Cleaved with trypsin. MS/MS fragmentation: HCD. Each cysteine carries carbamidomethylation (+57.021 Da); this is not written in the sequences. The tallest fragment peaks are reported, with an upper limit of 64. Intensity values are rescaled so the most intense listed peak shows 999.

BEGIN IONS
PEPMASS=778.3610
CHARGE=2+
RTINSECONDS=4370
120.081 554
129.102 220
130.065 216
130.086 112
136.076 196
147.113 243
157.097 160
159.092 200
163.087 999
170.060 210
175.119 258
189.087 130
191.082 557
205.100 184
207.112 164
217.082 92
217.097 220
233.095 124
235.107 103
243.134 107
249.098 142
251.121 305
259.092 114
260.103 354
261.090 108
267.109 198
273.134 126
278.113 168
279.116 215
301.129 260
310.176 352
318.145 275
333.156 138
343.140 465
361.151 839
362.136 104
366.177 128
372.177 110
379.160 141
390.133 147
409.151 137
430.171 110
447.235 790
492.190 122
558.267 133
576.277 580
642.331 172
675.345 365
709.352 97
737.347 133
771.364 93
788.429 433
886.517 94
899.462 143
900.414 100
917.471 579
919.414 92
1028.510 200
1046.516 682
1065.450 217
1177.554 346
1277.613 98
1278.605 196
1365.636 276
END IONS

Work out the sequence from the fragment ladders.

In neutral form, the 2+ precursor at m/z 778.3610 has a mass of 1554.707 Da.

y ions in order from the C-terminus, measured from water plus a proton (19.018):
y1 147.113: +128.095 = K
y2 310.176: +163.063 = Y
y3 447.235: +137.059 = H
y4 576.277: +129.042 = E
y5 675.345: +99.068 = V
y6 788.429: +113.084 = L/I
y7 917.471: +129.042 = E
y8 1046.516: +129.045 = E
y9 1177.554: +131.038 = M
y10 1278.605: +101.051 = T
y11 1365.636: +87.031 = S
From the last y ion to the intact peptide (MH+): 190.08 = F with the terminal +43.01

Reading from the N-terminal end, the b series starts at a proton (1.007):
b1 191.082: +190.075 = F with the terminal +43.01
b2 278.113: +87.031 = S
b3 379.160: +101.047 = T

The peptide that matches is [+43.0058]-FSTMEELVEHYK, with a calculated mass of 1554.702 Da. The masses do not tell L from I, so that choice is not read from the ladders.

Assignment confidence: secure
Annotated peaks: a1 (163.087); b3-H2O (361.151); y3 (447.235); y8 (1046.516); y4 (576.277); y7 (917.471); b1 (191.082); Imm-F (120.081); y6 (788.429); y5 (675.345); b2-H2O (260.103); y2 (310.176); y9 (1177.554); y11 (1365.636); int(HY) (301.129); y1 (147.113); y1-H2O (129.102); y8-H2O (1028.510); int(EH) (267.109); y10 (1278.605); Imm-Y (136.076); int(TM-CO) (205.100); b2 (278.113); int(MEE) (390.133); y7-H2O (899.462); int(EH-H2O) (249.098); b3 (379.160); y4-H2O (558.267); int(ST) (189.087); int(VEH) (366.177); int(HY-CO) (273.134); int(TM) (233.095); b4-H2O (492.190); int(EE) (259.092); y1-NH3 (130.086); int(EHY) (430.171); int(EEL) (372.177); int(ME) (261.090); int(EL) (243.134); int(TME) (362.136)